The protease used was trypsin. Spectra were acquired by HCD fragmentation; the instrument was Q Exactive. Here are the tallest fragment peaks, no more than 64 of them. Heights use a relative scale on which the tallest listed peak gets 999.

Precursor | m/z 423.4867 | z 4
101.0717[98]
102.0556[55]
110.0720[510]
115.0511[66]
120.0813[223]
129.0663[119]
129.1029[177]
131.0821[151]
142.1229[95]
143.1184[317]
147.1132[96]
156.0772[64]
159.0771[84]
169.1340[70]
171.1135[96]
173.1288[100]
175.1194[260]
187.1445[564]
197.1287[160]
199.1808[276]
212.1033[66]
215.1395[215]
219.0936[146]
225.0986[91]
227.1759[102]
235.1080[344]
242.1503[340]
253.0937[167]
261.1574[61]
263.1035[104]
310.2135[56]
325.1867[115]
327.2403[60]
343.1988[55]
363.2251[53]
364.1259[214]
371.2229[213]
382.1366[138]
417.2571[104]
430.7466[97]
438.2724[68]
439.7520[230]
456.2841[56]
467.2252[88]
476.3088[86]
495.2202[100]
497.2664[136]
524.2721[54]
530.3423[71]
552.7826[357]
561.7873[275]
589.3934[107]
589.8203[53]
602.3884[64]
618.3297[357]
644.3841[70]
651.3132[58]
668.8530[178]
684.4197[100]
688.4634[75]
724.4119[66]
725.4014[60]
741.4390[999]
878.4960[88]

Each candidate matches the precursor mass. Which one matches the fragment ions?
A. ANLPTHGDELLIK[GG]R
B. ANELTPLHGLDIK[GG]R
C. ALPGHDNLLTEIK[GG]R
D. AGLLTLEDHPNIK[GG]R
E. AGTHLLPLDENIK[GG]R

Candidate D. Per candidate, the matched b and y ions number 4 for A, 3 for B, 3 for C, 16 for D and 6 for E.

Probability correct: 99%
Ions assigned: 101.0717: a2, 102.0556: imm. E, 110.0720: imm. H, 129.0663: b2, 143.1184: GL-CO internal, 171.1135: GL internal, 175.1194: y1, 187.1445: LT-CO internal, 197.1287: LT-H2O internal, 199.1808: LL-CO internal, 212.1033: PN internal, 215.1395: LT internal, 225.0986: DH-CO internal, 227.1759: LL internal, 242.1503: b3, 253.0937: DH internal, 325.1867: PNI internal, 364.1259: EDH-H2O internal, 371.2229: y5^2, 382.1366: EDH internal, 417.2571: y2, 438.2724: b5-H2O, 439.7520: y6^2, 456.2841: b5, 495.2202: LEDH internal, 497.2664: y7^2, 530.3423: y3, 552.7826: y8-H2O^2, 561.7873: y8^2, 618.3297: y9^2, 644.3841: y4, 668.8530: y10^2, 724.4119: y5-NH3, 725.4014: y11^2, 741.4390: y5, 878.4960: y6